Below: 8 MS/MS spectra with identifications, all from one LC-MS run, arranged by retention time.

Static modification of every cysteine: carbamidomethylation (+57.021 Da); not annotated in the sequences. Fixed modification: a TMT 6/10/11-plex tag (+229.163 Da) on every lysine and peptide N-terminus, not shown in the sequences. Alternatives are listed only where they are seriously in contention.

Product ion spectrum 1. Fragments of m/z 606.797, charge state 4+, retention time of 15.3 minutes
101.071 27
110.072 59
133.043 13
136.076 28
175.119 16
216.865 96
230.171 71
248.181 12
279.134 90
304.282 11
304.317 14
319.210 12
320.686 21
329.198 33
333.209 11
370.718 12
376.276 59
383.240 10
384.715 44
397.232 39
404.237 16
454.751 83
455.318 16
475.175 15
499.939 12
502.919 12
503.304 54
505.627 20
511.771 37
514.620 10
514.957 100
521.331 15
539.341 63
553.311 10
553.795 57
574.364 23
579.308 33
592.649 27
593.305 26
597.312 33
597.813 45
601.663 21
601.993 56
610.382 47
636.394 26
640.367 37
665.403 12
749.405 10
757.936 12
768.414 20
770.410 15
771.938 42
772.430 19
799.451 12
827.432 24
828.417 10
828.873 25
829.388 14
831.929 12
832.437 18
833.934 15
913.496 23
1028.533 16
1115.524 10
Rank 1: SSVHQPGSHYCQGCAYK, 0.99
PTMs: only the fixed ones
Elemental formula: C98[13C]8H160N28[15N]2O31S2
Monoisotopic mass: 2423.1516 Da
Explained intensity: 34%
Cleavages seen: 10 of 16
Peaks accounted for: 101.07 (Q immonium); 110.07 (H immonium); 133.04 (C(cam) immonium); 136.08 (Y immonium); 230.17 (cleaved tag); 320.69 (b4²⁺); 376.28 (y1); 384.72 (b5²⁺); 404.24 (b2); 503.30 (b3); 521.33 (y2-H2O); 539.34 (y2); 610.38 (y3); 640.37 (b4); 768.41 (b5); 770.41 (y4); 827.43 (y5); 828.87 (y12²⁺); 1115.52 (y7)

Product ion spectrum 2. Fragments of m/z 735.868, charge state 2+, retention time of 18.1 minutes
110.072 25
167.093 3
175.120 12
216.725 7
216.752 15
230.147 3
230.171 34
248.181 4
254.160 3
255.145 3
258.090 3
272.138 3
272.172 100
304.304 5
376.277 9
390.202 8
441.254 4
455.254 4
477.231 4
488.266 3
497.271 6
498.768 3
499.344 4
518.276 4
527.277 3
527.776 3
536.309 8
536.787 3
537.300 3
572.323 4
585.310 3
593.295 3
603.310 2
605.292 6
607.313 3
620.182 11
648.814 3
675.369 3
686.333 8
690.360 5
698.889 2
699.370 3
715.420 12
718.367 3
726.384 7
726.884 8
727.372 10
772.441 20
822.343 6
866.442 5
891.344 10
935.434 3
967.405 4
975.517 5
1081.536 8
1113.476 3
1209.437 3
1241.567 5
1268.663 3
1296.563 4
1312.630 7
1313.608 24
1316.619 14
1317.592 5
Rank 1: CSQGCICK, 0.90
PTMs: only the fixed ones
Elemental formula: C53[13C]8H105N15[15N]2O18S3
Monoisotopic mass: 1469.7195 Da
Explained intensity: 18%
Cleavages seen: 6 of 7
Peaks accounted for: 230.17 (cleaved tag); 376.28 (y1); 390.20 (b1); 477.23 (b2); 536.31 (y2); 605.29 (b3); 822.34 (b5); 866.44 (y5); 935.43 (b6); 1081.54 (y7)
Likely interfering peptide: GIVTDGHSGCTPCSCDPR (3+, m/z 735.66): 175.12 (y1); 272.17 (y2); 499.34 (b3); 715.42 (b5); 772.44 (b6); 891.34 (y7)

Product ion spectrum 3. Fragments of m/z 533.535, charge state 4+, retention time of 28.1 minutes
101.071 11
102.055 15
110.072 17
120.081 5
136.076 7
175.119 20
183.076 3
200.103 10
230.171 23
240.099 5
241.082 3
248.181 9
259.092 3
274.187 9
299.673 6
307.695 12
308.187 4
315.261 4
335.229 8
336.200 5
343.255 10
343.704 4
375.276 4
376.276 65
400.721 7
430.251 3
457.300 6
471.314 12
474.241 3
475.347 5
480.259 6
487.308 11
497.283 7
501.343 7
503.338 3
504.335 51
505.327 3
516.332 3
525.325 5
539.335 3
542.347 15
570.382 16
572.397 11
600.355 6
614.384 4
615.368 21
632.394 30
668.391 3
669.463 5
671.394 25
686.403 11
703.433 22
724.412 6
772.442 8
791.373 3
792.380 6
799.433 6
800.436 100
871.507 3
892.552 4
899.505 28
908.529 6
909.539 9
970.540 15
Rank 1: AELGM[Oxidation]NDSPSQSPPVK, 0.90
PTMs: oxidation on M5
Elemental formula: C85[13C]8H153N21[15N]2O31S
Monoisotopic mass: 2130.1033 Da
Explained intensity: 20%
Cleavages seen: 6 of 15
Peaks accounted for: 101.07 (Q immonium); 102.06 (E immonium); 230.17 (cleaved tag); 335.23 (y4²⁺); 376.28 (y1); 430.25 (b2); 475.35 (y2); 525.33 (b3-H2O); 572.40 (y3); 600.36 (b4)

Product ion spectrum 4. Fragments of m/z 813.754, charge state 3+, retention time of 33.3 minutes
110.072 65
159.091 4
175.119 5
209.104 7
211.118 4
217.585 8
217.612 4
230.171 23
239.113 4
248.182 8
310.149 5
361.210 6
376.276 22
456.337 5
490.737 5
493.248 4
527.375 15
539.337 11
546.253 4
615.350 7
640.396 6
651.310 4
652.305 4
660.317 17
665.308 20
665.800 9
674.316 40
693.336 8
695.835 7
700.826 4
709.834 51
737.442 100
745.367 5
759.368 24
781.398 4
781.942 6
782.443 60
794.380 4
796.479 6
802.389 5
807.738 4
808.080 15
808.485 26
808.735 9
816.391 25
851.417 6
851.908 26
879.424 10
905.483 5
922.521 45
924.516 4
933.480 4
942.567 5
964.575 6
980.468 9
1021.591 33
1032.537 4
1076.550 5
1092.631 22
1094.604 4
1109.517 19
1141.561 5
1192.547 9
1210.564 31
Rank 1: MTSGSWTETHAVNAPTYK, 0.99
PTMs: only the fixed ones
Elemental formula: C102[13C]8H169N25[15N]2O33S
Monoisotopic mass: 2438.2306 Da
Explained intensity: 72%
Cleavages seen: 12 of 17
Peaks accounted for: 110.07 (H immonium); 159.09 (W immonium); 209.10 (int(HA)); 211.12 (int(TH-CO)); 230.17 (cleaved tag); 239.11 (int(TH)); 310.15 (int(THA)); 361.21 (b1); 376.28 (y1); 539.34 (y2); 615.35 (y9²⁺); 665.31 (b10-H2O²⁺); 674.32 (b10²⁺); 700.83 (b11-H2O²⁺); 709.83 (b11²⁺); 737.44 (y4); 759.37 (b12²⁺); 808.08 (parent-NH3³⁺); 808.49 (y5); 816.39 (b13²⁺); 851.91 (b14²⁺); 879.42 (b6); 922.52 (y6); 980.47 (b7); 1021.59 (y7); 1092.63 (y8); 1109.52 (b8); 1192.55 (b9-H2O); 1210.56 (b9)

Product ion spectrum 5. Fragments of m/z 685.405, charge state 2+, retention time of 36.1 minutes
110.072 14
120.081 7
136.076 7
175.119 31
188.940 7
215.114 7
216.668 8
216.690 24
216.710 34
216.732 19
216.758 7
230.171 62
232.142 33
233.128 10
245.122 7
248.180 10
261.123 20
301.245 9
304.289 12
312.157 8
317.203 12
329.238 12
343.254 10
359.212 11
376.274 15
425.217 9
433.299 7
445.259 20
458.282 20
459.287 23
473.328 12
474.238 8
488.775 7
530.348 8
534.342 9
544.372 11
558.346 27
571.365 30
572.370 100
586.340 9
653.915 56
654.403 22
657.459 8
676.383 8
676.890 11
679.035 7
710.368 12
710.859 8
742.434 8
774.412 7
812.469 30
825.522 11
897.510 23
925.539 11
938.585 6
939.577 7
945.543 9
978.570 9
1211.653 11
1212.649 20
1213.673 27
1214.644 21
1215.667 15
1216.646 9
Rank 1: SQLPGIIAEGR, 0.99
PTMs: only the fixed ones
Elemental formula: C57[13C]4H105N16[15N]O18
Monoisotopic mass: 1368.7928 Da
Explained intensity: 25%
Cleavages seen: 6 of 10
Peaks accounted for: 175.12 (y1); 215.11 (y2-NH3); 230.17 (cleaved tag); 232.14 (y2); 317.20 (b1); 445.26 (b2); 530.35 (a3); 558.35 (b3); 676.89 (parent-NH3²⁺); 812.47 (y8); 925.54 (y9); 938.59 (b7)

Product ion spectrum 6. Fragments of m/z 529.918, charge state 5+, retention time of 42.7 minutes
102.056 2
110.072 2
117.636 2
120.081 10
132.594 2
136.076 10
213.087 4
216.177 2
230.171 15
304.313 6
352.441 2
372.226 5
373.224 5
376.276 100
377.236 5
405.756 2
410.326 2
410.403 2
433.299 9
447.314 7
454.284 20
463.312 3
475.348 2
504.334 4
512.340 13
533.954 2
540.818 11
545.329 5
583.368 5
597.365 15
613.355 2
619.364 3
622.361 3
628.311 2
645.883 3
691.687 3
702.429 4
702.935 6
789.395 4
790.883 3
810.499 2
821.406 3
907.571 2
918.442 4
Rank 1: QLVRPEQLPIYTAPPLHSK, 0.90
PTMs: only the fixed ones
Elemental formula: C117[13C]8H203N29[15N]2O31
Monoisotopic mass: 2644.5470 Da
Explained intensity: 62%
Cleavages seen: 8 of 18
Peaks accounted for: 102.06 (E immonium); 110.07 (H immonium); 136.08 (Y immonium); 230.17 (cleaved tag); 376.28 (y1); 405.76 (y5²⁺); 454.28 (y6²⁺); 463.31 (y2); 540.82 (b7²⁺); 597.37 (b8²⁺); 645.88 (b9²⁺); 702.43 (b10²⁺); 702.94 (b10²⁺ 13C); 810.50 (y5); 907.57 (y6)

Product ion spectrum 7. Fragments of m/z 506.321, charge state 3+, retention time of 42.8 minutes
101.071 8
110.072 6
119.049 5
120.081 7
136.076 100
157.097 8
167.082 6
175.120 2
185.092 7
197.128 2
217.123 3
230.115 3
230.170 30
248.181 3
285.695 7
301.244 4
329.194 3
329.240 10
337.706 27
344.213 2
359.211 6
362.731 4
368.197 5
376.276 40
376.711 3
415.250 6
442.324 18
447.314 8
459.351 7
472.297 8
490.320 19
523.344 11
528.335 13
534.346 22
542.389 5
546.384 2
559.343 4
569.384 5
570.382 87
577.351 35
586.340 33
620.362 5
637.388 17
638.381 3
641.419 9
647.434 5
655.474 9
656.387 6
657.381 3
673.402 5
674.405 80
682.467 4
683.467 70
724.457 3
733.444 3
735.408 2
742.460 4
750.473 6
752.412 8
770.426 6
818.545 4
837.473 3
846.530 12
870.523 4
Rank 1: NALLTQISAK, 0.90
PTMs: only the fixed ones
Elemental formula: C62[13C]8H123N15[15N]2O19
Monoisotopic mass: 1515.9390 Da
Explained intensity: 18%
Cleavages seen: 9 of 9
Peaks accounted for: 101.07 (Q immonium); 230.17 (cleaved tag); 344.21 (b1); 376.28 (y1); 415.25 (b2); 447.31 (y2); 528.34 (b3); 534.35 (y3); 641.42 (b4); 647.43 (y4); 724.46 (b5-H2O); 742.46 (b5); 870.52 (b6)
Likely interfering peptide: VLQLYPSNK (3+, m/z 507.31): 442.32 (b2); 490.32 (y2); 570.38 (b3); 577.35 (y3); 674.41 (y4); 683.47 (b4); 837.47 (y5); 846.53 (b5)

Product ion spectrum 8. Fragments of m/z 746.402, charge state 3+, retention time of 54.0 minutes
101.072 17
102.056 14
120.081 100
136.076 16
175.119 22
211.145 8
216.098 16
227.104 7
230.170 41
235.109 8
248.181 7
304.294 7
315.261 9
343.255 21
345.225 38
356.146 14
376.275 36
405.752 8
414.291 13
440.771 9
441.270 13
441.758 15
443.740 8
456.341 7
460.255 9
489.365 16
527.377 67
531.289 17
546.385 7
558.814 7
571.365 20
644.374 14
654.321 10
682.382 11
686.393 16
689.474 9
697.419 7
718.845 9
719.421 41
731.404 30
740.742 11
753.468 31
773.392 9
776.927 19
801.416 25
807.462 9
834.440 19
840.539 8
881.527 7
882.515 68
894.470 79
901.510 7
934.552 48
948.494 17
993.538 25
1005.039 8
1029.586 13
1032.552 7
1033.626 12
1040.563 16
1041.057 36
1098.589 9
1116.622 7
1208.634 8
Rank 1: IALPEEFSQVYSLADGIR, 0.90
PTMs: only the fixed ones
Elemental formula: C99[13C]4H162N23[15N]O31
Monoisotopic mass: 2236.1942 Da
Explained intensity: 57%
Cleavages seen: 15 of 17
Peaks accounted for: 101.07 (Q immonium); 102.06 (E immonium); 120.08 (F immonium); 136.08 (Y immonium); 175.12 (y1); 211.15 (int(LP)); 216.10 (int(SQ)); 227.10 (int(PE)); 230.17 (cleaved tag); 235.11 (int(FS)); 315.26 (a1); 343.26 (b1); 345.23 (y3); 356.15 (int(PEE)); 414.29 (b2); 460.26 (y4); 527.38 (b3); 531.29 (y5); 644.37 (y6); 731.40 (y7); 753.47 (b5); 882.52 (b6); 894.47 (y8); 993.54 (y9); 1029.59 (b7); 1116.62 (b8); 1208.63 (y11)

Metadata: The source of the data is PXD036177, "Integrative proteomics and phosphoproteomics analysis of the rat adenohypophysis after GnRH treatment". Derived from Rattus norvegicus. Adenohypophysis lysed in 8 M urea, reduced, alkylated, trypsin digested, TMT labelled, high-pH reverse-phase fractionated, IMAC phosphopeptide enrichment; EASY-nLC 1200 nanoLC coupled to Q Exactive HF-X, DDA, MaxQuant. Recorded for this sample: material: adenohypophysis; multiplexed conditions: negative control and GnRH (gonadorelin) treated. Digestion was done with trypsin. The fragments were produced by HCD.